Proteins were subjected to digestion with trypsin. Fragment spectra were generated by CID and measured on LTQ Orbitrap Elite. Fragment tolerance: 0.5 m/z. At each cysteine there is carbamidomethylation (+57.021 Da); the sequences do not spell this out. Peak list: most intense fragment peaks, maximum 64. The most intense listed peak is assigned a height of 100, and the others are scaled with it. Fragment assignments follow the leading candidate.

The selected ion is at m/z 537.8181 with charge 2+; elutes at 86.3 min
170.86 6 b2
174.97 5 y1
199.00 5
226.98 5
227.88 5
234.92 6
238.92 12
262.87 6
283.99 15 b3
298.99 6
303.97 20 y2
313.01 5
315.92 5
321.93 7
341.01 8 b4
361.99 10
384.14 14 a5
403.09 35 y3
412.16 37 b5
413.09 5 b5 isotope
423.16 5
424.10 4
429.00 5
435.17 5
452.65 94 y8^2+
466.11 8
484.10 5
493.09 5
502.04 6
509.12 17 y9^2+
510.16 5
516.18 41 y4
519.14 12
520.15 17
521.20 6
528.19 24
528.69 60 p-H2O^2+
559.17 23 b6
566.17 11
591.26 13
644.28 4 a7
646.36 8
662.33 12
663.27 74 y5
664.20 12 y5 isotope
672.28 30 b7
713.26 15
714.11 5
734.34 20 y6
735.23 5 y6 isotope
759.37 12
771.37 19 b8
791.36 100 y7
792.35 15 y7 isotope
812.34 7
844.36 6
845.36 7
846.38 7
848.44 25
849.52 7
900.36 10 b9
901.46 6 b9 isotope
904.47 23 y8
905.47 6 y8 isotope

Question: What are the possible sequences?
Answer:
1. GLLGAFLVER (high, 99%)